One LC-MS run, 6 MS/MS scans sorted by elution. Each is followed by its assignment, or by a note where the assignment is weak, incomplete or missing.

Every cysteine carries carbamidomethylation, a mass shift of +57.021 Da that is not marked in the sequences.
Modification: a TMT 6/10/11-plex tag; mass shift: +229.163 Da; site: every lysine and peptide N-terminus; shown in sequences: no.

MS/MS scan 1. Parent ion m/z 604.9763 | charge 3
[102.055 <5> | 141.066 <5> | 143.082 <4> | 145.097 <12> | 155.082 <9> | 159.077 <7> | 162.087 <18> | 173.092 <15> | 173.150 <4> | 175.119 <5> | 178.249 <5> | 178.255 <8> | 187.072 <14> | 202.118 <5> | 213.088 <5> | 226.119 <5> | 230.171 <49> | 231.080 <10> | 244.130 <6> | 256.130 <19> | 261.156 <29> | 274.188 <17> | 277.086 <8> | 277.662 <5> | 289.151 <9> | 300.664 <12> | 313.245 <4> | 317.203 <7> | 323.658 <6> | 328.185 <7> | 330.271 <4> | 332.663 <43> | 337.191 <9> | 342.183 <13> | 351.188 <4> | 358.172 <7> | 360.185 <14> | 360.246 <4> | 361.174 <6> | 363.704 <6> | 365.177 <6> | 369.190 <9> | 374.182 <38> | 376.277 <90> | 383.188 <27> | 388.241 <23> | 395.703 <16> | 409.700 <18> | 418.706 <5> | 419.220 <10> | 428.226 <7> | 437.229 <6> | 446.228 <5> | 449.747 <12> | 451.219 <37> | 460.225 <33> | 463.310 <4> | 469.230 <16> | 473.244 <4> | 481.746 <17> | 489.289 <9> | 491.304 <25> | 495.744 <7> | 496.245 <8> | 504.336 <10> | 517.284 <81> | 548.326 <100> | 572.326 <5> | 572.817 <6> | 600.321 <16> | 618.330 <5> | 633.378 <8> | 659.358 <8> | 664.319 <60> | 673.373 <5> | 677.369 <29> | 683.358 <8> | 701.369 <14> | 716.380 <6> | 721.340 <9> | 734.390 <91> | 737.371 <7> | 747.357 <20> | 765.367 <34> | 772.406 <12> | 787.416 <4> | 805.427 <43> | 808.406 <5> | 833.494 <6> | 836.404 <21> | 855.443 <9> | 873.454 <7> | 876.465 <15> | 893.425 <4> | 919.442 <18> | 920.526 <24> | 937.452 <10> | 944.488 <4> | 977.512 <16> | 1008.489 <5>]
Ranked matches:
- SAEM(ox)TATAAGQ(deam)GDK	firm, 99%
Monoisotopic mass: 1811.8977 Da; Matched intensity: 58%; Protein's organism: Desulfitobacterium hafniense; Observed mass: 1811.907 Da
Identified fragments:
* 102.06 = imm(E)
* 143.08 = AA internal
* 145.10 = TA-CO internal
* 155.08 = TA-H2O internal
* 159.08 = GQ(deam)-CO internal
* 173.09 = TA internal
* 187.07 = GQ(deam) internal
* 226.12 = ATA-H2O internal
* 230.17 = intact tag
* 244.13 = ATA internal
* 277.09 = EM(ox) internal
* 317.20 = b1
* 360.25 = a2
* 376.28 = y1
* 388.24 = b2
* 489.29 = a3
* 491.30 = y2
* 517.28 = b3
* 548.33 = y3
* 600.32 = b4-CH4SO
* 659.36 = y4-H2O
* 664.32 = b4
* 677.37 = y4
* 701.37 = b5-CH4SO
* 716.38 = y5-H2O
* 734.39 = y5
* 737.37 = a5
* 747.36 = b5-H2O
* 765.37 = b5
* 772.41 = b6-CH4SO
* 787.42 = y6-H2O
* 805.43 = y6
* 808.41 = a6
* 836.40 = b6
* 873.45 = b7-CH4SO
* 876.47 = y7
* 919.44 = b7-H2O
* 937.45 = b7
* 944.49 = b8-CH4SO
* 977.51 = y8
* 1008.49 = b8

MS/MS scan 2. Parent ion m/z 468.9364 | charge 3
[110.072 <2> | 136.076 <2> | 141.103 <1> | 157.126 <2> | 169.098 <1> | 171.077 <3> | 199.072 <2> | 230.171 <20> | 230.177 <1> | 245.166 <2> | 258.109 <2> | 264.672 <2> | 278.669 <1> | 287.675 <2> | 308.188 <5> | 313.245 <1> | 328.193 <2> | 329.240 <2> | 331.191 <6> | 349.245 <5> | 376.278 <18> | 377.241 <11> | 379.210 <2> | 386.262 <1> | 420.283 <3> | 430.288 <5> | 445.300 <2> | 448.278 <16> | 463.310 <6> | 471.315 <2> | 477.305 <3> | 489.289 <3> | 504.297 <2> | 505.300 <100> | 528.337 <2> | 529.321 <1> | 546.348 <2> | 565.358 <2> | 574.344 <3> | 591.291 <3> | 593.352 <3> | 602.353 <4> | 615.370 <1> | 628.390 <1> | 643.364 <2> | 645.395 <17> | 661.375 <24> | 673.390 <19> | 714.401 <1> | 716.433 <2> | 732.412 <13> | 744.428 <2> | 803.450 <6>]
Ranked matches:
- FAGPAADT(-h2o)SK	good, 85%
Monoisotopic mass: 1403.7815 Da; Matched intensity: 86%; Protein's organism: Desulfitobacterium hafniense; Observed mass: 1403.787 Da
Identified fragments:
* 141.10 = PA-CO internal
* 169.10 = PA internal
* 171.08 = T(-h2o)S internal
* 199.07 = DT(-h2o) internal
* 230.17 = intact tag
* 258.11 = AAD internal
* 264.67 = y3-H2O 2+
* 331.19 = y4 2+
* 349.25 = a1
* 376.28 = y1
* 377.24 = b1
* 420.28 = a2
* 445.30 = y2-H2O
* 448.28 = b2
* 463.31 = y2
* 477.31 = a3
* 505.30 = b3
* 528.34 = y3-H2O
* 529.32 = y3-NH3
* 546.35 = y3
* 602.35 = b4
* 643.36 = y4-H2O
* 645.40 = a5
* 661.38 = y4
* 673.39 = b5
* 714.40 = y5-H2O
* 716.43 = a6
* 732.41 = y5
* 744.43 = b6
* 803.45 = y6

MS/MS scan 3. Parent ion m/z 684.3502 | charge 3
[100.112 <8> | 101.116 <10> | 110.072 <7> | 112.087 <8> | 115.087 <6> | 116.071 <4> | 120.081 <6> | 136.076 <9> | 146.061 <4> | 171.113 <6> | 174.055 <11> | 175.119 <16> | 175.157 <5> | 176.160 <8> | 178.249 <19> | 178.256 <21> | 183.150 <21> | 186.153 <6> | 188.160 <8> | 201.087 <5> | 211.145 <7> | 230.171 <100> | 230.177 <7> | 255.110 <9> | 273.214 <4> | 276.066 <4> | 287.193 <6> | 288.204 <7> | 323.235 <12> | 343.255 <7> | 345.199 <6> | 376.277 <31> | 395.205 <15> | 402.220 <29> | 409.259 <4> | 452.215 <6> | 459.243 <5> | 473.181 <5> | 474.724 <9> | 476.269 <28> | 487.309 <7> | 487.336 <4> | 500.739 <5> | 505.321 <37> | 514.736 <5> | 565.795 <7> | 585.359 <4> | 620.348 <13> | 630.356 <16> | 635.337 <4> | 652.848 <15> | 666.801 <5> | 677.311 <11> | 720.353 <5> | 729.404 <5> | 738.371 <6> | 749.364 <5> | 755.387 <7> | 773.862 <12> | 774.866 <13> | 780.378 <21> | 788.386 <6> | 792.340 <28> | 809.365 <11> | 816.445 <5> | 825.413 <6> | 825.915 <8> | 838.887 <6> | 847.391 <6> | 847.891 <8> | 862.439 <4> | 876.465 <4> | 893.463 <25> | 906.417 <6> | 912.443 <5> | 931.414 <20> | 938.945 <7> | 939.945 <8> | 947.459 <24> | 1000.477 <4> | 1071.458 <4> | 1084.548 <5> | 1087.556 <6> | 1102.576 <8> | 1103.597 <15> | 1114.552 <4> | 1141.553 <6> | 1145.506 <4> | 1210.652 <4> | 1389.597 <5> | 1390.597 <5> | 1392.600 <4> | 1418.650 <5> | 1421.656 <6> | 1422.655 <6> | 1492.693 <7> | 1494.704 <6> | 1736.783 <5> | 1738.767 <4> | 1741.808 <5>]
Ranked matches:
- GDGW(diox)DRPILCDEK	good, 90%
Monoisotopic mass: 2050.0195 Da; Matched intensity: 42%; Protein's organism: Desulfitobacterium hafniense; Observed mass: 2050.029 Da
Identified fragments:
* 112.09 = imm(R-NH3)
* 230.17 = intact tag
* 287.19 = b1
* 376.28 = y1
* 402.22 = b2
* 459.24 = b3
* 474.72 = b6 2+
* 487.31 = y2-H2O
* 505.32 = y2
* 514.74 = b7-NH3 2+
* 620.35 = y3
* 630.36 = y8 2+
* 677.31 = b4
* 773.86 = b11 2+
* 780.38 = y4
* 788.39 = y10-NH3 2+
* 792.34 = b5
* 825.41 = y11 2+
* 825.92 = y11 2+ M+1
* 893.46 = y5
* 931.41 = b6-NH3
* 1103.60 = y7
* 1141.55 = b8-NH3

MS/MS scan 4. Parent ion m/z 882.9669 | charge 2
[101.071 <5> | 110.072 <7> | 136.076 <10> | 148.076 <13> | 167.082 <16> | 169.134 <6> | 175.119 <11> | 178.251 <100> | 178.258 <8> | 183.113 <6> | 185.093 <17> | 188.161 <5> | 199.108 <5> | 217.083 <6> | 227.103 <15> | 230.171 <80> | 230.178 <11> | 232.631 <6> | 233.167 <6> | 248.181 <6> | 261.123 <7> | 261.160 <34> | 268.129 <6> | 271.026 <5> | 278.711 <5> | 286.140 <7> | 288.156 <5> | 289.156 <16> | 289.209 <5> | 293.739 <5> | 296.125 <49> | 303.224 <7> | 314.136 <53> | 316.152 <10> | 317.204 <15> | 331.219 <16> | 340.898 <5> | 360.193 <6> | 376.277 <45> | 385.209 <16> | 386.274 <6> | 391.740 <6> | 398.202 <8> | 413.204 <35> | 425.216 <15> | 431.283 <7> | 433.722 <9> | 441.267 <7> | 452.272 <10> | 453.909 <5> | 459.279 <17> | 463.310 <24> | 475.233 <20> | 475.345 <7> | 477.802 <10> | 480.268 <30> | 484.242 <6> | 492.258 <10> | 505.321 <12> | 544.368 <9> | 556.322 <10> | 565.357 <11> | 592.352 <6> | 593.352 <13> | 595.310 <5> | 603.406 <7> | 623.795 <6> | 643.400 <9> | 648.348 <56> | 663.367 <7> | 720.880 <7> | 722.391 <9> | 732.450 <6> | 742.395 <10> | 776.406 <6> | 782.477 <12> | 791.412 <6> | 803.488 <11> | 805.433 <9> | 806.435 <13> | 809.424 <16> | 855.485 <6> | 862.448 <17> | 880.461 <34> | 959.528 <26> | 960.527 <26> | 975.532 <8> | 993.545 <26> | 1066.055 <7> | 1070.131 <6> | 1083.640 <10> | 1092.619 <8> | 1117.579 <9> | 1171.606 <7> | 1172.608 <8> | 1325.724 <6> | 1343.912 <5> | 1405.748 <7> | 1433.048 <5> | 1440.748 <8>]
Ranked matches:
- TQPGEIFN(deam)GVPYGR	fair, 75%
Observed mass: 1763.919 Da
Identified fragments:
* 101.07 = imm(Q)
* 136.08 = imm(Y)
* 175.12 = y1
* 230.17 = intact tag
* 303.22 = a1
* 331.22 = b1
* 431.28 = a2
* 441.27 = b2-H2O
* 459.28 = b2
* 475.23 = y4-NH3
* 492.26 = y4
* 648.35 = y6
* 742.40 = b5
* 855.49 = b6
* 1117.58 = b8

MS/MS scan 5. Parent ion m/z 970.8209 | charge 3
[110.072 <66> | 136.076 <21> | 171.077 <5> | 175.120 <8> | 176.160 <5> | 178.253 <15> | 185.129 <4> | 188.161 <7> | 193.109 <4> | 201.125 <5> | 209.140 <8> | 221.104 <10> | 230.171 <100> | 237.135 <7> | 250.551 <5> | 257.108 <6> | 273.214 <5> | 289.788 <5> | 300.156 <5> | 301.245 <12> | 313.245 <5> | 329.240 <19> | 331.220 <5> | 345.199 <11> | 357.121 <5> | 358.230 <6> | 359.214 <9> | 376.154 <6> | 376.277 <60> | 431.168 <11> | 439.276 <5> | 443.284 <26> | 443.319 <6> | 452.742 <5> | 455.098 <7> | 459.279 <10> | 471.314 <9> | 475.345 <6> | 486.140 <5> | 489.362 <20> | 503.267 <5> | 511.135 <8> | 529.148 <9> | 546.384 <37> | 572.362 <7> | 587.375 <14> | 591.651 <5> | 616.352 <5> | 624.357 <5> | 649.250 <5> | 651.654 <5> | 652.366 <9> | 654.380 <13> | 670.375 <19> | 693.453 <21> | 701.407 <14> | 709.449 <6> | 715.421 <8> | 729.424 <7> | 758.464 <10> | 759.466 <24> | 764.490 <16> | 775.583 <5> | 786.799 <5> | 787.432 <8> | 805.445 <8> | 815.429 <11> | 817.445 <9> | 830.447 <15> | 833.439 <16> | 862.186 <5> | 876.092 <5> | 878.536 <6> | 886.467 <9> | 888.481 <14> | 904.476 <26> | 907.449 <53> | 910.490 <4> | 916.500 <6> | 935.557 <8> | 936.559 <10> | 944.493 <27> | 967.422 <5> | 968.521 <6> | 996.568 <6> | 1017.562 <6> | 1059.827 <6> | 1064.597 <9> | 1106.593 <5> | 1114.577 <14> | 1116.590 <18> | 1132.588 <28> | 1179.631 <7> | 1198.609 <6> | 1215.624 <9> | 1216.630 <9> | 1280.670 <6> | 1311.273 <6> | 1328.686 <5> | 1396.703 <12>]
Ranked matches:
- VNP(ox)NYALDM(ox)HVDTDEGNAFGLK	tentative, 60%
- VNP(ox)NYALDMH(ox)VDTDEGNAFGLK	speculative, 10%
These differ only in where the modification sits.
Observed mass: 2909.441 Da
Identified fragments, taking the likeliest candidate:
* 110.07 = imm(H)
* 136.08 = imm(Y)
* 230.17 = intact tag
* 300.16 = ALD internal
* 301.25 = a1
* 329.24 = b1
* 376.15 = LDM(ox) internal
* 376.28 = y1
* 443.28 = b2
* 489.36 = y2
* 546.38 = y3
* 652.37 = b4-H2O
* 670.38 = b4
* 693.45 = y4
* 764.49 = y5
* 805.45 = a5
* 815.43 = b5-H2O
* 833.44 = b5
* 878.54 = y6
* 886.47 = b6-H2O
* 904.48 = b6
* 935.56 = y7
* 1017.56 = b7
* 1064.60 = y8
* 1114.58 = b8-H2O
* 1132.59 = b8
* 1179.63 = y9
* 1215.62 = b9-CH4SO
* 1216.63 = b9-CH4SO M+1
* 1280.67 = y10

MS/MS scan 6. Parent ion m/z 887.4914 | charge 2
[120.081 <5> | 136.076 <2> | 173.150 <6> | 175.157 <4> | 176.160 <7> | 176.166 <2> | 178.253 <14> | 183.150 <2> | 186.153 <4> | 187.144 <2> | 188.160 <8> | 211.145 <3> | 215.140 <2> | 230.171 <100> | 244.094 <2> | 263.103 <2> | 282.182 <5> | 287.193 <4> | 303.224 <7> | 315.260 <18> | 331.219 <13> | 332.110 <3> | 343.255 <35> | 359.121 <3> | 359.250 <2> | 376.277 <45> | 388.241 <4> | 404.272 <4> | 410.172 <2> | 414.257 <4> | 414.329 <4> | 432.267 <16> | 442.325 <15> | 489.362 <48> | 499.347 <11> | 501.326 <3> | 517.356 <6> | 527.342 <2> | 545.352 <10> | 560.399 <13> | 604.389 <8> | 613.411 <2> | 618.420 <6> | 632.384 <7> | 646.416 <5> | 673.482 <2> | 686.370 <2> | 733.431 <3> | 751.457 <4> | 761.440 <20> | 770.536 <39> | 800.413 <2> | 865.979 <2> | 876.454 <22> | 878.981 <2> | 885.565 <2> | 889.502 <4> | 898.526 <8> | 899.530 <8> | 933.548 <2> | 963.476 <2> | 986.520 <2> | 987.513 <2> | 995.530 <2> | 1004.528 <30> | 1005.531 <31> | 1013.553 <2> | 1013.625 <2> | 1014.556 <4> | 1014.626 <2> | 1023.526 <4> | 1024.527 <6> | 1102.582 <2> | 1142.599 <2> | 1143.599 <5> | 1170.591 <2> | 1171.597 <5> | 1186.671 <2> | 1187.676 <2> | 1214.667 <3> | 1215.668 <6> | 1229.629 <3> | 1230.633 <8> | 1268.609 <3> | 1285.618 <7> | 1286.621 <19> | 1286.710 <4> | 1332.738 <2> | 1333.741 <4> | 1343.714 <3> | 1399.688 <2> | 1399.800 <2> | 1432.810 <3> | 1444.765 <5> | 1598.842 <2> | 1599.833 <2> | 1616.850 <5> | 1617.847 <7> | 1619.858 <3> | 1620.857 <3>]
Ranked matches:
- TTLSEDFFDLK	firm, 99%
Monoisotopic mass: 1772.9602 Da; Matched intensity: 44%; Protein's organism: Desulfitobacterium hafniense; Observed mass: 1772.968 Da
Identified fragments:
* 120.08 = imm(F)
* 230.17 = intact tag
* 303.22 = a1
* 331.22 = b1
* 332.11 = SED internal
* 359.25 = y1-NH3
* 376.28 = y1
* 404.27 = a2
* 410.17 = DFF internal
* 414.26 = b2-H2O
* 432.27 = b2
* 489.36 = y2
* 517.36 = a3
* 527.34 = b3-H2O
* 545.35 = b3
* 604.39 = y3
* 632.38 = b4
* 751.46 = y4
* 876.45 = b6
* 878.98 = p-NH3 2+
* 898.53 = y5
* 899.53 = y5 M+1
* 995.53 = a7
* 1013.55 = y6
* 1023.53 = b7
* 1142.60 = y7
* 1170.59 = b8
* 1229.63 = y8
* 1285.62 = b9

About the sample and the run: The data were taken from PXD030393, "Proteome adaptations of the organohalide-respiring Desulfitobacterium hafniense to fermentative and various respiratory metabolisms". The material is from Desulfitobacterium hafniense DCB-2. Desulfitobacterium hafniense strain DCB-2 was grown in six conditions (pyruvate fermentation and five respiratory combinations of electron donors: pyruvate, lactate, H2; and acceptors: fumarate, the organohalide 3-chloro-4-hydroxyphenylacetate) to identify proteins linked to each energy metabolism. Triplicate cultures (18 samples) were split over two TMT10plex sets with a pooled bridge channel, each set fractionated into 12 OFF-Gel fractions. Peptides were generated by digestion with trypsin. Fragmentation by HCD; spectra measured on Orbitrap Fusion Lumos.